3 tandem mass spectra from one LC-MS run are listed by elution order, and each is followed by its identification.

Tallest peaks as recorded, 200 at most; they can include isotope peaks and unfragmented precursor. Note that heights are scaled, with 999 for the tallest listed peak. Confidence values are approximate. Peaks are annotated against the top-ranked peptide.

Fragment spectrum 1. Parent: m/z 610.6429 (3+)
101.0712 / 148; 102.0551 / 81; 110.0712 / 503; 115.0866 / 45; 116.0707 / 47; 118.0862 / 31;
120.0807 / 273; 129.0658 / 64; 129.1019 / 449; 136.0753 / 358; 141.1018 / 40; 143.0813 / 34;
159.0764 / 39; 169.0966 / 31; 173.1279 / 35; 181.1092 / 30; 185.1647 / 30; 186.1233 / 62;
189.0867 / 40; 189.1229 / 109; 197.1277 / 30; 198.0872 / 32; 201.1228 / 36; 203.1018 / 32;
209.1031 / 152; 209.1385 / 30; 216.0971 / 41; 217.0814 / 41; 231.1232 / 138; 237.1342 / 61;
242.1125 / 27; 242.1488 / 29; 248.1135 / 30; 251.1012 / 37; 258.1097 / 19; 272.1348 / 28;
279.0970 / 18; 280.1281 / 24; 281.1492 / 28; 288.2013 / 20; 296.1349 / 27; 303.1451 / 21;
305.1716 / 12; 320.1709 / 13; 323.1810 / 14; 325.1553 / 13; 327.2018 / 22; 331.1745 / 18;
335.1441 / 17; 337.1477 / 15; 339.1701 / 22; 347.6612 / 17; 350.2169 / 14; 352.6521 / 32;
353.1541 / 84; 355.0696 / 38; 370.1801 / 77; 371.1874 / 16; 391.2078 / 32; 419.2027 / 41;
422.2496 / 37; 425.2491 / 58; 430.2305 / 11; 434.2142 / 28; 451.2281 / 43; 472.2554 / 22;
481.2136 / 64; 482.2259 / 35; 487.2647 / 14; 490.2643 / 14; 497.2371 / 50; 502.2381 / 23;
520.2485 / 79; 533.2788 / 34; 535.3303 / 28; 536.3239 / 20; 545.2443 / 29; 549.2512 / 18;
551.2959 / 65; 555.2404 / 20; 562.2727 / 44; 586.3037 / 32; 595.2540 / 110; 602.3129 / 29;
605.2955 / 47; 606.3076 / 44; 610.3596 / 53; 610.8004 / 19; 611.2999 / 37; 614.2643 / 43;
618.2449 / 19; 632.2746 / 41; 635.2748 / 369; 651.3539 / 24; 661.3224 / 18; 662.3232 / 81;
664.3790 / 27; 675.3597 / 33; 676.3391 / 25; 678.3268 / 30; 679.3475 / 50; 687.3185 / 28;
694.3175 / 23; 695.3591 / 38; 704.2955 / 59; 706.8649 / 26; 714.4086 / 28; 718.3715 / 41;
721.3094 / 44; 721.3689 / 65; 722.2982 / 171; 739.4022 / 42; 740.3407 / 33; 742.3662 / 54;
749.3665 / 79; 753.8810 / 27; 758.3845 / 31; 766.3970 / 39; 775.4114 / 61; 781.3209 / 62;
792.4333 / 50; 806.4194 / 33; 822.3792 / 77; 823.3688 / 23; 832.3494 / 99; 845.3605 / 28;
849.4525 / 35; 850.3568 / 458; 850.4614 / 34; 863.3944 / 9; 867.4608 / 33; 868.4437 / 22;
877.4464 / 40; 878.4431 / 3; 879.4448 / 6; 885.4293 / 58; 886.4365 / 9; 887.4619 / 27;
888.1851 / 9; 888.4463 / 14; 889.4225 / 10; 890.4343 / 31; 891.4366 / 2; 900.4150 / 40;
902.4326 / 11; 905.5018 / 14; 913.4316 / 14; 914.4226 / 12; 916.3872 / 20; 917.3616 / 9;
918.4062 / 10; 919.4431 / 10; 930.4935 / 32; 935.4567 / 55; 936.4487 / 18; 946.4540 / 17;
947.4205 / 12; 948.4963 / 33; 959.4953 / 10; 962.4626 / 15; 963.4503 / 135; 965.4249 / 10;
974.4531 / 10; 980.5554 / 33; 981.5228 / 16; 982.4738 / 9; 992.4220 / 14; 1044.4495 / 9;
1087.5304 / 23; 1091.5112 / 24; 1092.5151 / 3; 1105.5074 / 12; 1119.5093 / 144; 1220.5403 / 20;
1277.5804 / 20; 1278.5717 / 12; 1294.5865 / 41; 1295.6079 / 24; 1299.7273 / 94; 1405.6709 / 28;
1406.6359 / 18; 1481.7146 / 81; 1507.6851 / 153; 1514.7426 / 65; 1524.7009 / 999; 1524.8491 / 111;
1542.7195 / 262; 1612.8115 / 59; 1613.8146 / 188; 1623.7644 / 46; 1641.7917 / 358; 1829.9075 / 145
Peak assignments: 189.1229 = y2 +IG | 425.2491 = y4 +HV | 739.4022 = y7 +EGK | 867.4608 = y8 +Q | 980.5554 = y9 +L | 272.1348 = b2 +RD | 419.2027 = b3 +F | 520.2485 = b4 +T | 635.2748 = b5 +D | 722.2982 = b6 +S | 850.3568 = b7 +Q | 963.4503 = b8 +L | 482.2259 = b8++ | 1091.5112 = b9 +Q | 1220.5403 = b10 +E | 1277.5804 = b11 +G | 1405.6709 = b12 +K | 1542.7195 = b13 +H | 1641.7917 = b14 +V | 536.3239 = y5-NH3 | 849.4525 = y8-H2O | 502.2381 = b4-H2O | 618.2449 = b5-NH3 | 704.2955 = b6-H2O | 352.6521 = b6-H2O++ | 832.3494 = b7-H2O | 694.3175 = b12-H2O++ | 1524.7009 = b13-H2O | 1623.7644 = b14-H2O | 391.2078 = a3 | 935.4567 = a8 | 1829.9075 = precursor | 186.1233 = GK internal | 189.0867 = TD-CO internal | 198.0872 = SQ-H2O internal | 209.1385 = HV-CO internal | 216.0971 = SQ internal | 217.0814 = TD internal | 237.1342 = HV internal | 242.1488 = QL internal | 323.1810 = GKH internal | 350.2169 = HVI internal | 371.1874 = LQE internal | 422.2496 = GKHV internal | 101.0712 = imm. Q | 102.0551 = imm. E | 110.0712 = imm. H | 120.0807 = imm. F | 850.4614 = y8-H2O isotope | 1092.5151 = b9 isotope
ID: RDFTDSQLQEGKHVIG (prob. 99%)
Matched intensity: 47%
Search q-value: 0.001
Species: Mus musculus
Measured neutral mass: 1828.907 Da
Residues whose order the peaks leave open: R1-D2, I15-G16

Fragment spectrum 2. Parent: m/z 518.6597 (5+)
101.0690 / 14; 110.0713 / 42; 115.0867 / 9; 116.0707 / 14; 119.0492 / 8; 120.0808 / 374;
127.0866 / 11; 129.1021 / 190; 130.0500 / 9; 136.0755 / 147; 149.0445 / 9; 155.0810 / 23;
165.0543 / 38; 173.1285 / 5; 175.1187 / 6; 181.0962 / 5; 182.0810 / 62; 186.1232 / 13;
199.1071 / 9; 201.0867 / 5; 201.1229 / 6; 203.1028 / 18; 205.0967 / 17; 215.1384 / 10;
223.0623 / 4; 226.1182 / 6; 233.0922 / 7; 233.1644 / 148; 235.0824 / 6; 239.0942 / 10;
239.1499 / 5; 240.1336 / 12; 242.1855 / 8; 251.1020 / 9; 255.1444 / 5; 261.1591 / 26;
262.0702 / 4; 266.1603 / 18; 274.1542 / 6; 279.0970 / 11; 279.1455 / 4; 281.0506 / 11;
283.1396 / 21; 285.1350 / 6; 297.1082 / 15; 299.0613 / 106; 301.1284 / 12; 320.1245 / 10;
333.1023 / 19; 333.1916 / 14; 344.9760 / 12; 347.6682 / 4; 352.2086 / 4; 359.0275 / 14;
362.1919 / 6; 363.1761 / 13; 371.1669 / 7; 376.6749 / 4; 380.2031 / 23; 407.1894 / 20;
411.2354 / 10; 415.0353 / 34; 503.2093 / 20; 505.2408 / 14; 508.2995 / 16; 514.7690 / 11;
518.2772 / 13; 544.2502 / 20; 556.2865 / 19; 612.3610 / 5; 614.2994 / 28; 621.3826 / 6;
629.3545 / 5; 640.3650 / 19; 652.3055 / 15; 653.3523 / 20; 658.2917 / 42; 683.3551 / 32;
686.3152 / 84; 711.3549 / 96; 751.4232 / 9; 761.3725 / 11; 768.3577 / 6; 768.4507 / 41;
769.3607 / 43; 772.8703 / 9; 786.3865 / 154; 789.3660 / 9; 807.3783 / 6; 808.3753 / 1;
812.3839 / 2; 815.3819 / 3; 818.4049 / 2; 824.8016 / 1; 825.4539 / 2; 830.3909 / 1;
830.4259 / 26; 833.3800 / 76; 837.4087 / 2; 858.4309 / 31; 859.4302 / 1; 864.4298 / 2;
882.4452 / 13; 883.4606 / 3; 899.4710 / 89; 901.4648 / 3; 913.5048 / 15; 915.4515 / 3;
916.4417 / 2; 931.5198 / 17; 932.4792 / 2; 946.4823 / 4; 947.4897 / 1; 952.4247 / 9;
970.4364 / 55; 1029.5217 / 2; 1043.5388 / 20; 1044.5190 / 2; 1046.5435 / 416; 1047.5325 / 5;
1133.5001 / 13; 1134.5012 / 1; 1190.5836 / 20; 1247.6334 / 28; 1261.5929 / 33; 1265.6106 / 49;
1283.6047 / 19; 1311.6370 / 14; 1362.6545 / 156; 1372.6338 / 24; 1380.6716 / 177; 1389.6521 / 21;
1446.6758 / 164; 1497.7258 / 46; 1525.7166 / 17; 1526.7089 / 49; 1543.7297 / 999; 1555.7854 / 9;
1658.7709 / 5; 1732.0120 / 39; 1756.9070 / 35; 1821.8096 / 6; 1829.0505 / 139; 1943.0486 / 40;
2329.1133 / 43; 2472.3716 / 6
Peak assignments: 182.0810 = y1 +Y | 297.1082 = y2 +D | 686.3152 = y6 | 833.3800 = y7 +F | 970.4364 = y8 +H | 1133.5001 = y9 +Y | 1261.5929 = y10 +K | 1389.6521 = y11 +Q | 1446.6758 = y12 +G | 1543.7297 = y13 +P | 1658.7709 = y14 +D | 1821.8096 = y15 +Y | 2329.1133 = y19 | 261.1591 = b2 +FL | 640.3650 = b5 +KNH | 768.4507 = b6 +K | 931.5198 = b7 +Y | 1046.5435 = b8 +D | 1756.9070 = b14 | 279.0970 = y2-H2O | 815.3819 = y7-H2O | 952.4247 = y8-H2O | 1372.6338 = y11-NH3 | 1525.7166 = y13-H2O | 1526.7089 = y13-NH3 | 186.1232 = b3-H2O++ | 751.4232 = b6-NH3 | 913.5048 = b7-H2O | 1029.5217 = b8-NH3 | 514.7690 = b8-H2O++ | 1311.6370 = b11-NH3 | 233.1644 = a2 | 612.3610 = a5 | 127.0866 = PG-CO internal | 155.0810 = PG internal | 205.0967 = FG internal | 242.1855 = LK internal | 266.1603 = HK internal | 283.1396 = PGQ internal | 285.1350 = HF internal | 301.1284 = YH internal | 320.1245 = FGD internal | 333.1916 = FGK internal | 380.2031 = KNH internal | 407.1894 = KYD internal | 411.2354 = PGQK internal | 508.2995 = KNHK internal | 544.2502 = HKYD internal | 711.3549 = PGQKYH internal | 110.0713 = imm. H | 120.0808 = imm. F | 136.0755 = imm. Y | 1134.5012 = y9 isotope
ID: FLKNHKYDPGQKYHFGKFGDY (prob. 99%)
Matched intensity: 62%
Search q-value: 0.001
Species: Mus musculus
Measured neutral mass: 2588.262 Da
Residues whose order the peaks leave open: F1-L2, K3-H5, G16-G19

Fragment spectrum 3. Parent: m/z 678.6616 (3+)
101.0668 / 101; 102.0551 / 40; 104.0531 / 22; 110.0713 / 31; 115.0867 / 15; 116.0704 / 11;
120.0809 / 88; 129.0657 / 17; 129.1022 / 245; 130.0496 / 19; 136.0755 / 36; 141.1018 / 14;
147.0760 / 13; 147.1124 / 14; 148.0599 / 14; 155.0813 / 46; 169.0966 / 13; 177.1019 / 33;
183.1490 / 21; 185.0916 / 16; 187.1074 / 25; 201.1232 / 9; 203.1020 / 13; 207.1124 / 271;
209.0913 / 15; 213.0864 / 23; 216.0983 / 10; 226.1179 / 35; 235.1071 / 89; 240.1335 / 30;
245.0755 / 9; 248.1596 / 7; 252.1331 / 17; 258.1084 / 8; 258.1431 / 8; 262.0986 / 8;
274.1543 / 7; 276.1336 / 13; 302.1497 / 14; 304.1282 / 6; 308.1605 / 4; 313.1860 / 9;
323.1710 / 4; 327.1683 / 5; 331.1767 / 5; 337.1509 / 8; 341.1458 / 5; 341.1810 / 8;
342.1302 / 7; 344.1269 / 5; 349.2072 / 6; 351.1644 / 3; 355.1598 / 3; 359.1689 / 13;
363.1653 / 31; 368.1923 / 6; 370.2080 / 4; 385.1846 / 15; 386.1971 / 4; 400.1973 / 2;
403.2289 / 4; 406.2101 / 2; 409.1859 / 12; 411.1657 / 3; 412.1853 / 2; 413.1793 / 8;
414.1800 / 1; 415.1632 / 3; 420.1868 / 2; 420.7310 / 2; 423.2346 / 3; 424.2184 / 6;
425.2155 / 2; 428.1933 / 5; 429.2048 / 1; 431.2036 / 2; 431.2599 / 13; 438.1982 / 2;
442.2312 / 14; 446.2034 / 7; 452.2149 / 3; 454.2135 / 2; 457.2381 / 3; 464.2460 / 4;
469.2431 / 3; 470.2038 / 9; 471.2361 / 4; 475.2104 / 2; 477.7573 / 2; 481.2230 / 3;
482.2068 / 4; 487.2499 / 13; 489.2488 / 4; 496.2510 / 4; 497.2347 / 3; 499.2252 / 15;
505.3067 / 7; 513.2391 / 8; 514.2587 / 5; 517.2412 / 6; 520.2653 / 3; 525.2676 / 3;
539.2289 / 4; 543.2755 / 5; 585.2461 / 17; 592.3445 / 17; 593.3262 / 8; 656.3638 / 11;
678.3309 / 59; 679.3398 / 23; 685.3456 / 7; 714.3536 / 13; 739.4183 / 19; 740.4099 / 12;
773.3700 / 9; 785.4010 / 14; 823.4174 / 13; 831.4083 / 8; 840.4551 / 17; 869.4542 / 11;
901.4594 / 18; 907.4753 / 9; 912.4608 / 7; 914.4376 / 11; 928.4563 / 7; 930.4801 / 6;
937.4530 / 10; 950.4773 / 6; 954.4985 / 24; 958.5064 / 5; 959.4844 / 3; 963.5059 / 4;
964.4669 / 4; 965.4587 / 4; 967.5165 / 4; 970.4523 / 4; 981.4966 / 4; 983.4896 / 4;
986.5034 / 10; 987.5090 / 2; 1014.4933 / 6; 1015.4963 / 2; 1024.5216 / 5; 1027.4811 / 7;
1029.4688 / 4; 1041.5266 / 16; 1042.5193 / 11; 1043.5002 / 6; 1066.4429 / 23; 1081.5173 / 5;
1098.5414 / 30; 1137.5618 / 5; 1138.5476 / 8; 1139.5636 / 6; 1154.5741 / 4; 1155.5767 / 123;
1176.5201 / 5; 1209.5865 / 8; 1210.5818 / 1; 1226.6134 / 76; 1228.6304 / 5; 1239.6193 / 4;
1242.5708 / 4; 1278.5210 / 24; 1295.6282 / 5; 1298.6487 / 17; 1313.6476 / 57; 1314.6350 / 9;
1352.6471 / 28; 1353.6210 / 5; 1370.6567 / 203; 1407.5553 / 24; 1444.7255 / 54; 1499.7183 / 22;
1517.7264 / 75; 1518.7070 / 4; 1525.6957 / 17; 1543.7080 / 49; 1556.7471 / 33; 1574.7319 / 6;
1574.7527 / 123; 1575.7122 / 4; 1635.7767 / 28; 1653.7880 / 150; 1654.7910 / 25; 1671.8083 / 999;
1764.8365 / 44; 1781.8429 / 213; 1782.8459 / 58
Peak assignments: 147.1124 = y1 +K | 248.1596 = y2 +T | 349.2072 = y3 +T | 505.3067 = y4 +R | 592.3445 = y5 +S | 739.4183 = y6 +F | 370.2080 = y6++ | 840.4551 = y7 +T | 420.7310 = y7++ | 954.4985 = y8 +N | 477.7573 = y8++ | 1041.5266 = y9 +S | 1098.5414 = y10 +G | 1155.5767 = y11 +G | 1226.6134 = y12 +A | 1313.6476 = y13 +S | 1370.6567 = y14 +G | 1517.7264 = y15 +F | 1574.7527 = y16 +G | 1671.8083 = y17 +P | 235.1071 = b2 +SF | 363.1653 = b3 +Q | 517.2412 = b5 +PG | 129.1022 = y1-H2O | 116.0704 = y2-NH3++ | 823.4174 = y7-NH3 | 469.2431 = y8-NH3++ | 1024.5216 = y9-NH3 | 1081.5173 = y10-NH3 | 1137.5618 = y11-H2O | 1138.5476 = y11-NH3 | 1209.5865 = y12-NH3 | 1295.6282 = y13-H2O | 1352.6471 = y14-H2O | 1353.6210 = y14-NH3 | 1499.7183 = y15-H2O | 1556.7471 = y16-H2O | 1653.7880 = y17-H2O | 1781.8429 = y18-H2O | 499.2252 = b5-H2O | 1176.5201 = b13-H2O | 1278.5210 = b14-NH3 | 207.1124 = a2 | 129.0657 = AG internal | 155.0813 = PG internal | 185.0916 = TT-H2O internal | 203.1020 = TT internal | 216.0983 = NT internal | 226.1179 = QP internal | 276.1336 = FQ internal | 302.1497 = PGF internal | 359.1689 = PGFG internal | 446.2034 = PGFGS internal | 120.0809 = imm. F | 1210.5818 = y12-NH3 isotope | 1654.7910 = y17-H2O isotope | 1782.8459 = y18-H2O isotope
ID: SFQPGFGSAGGSNTFSRTTK (prob. 99%)
Matched intensity: 70%
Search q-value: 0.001
Species: Mus musculus
Measured neutral mass: 2032.963 Da
Residues whose order the peaks leave open: S1-F2

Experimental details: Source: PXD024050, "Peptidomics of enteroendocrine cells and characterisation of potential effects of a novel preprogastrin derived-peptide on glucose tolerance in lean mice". Sample source (organism): Mus musculus. Proteolytic digestion was not part of the sample preparation. Instrument | Q Exactive.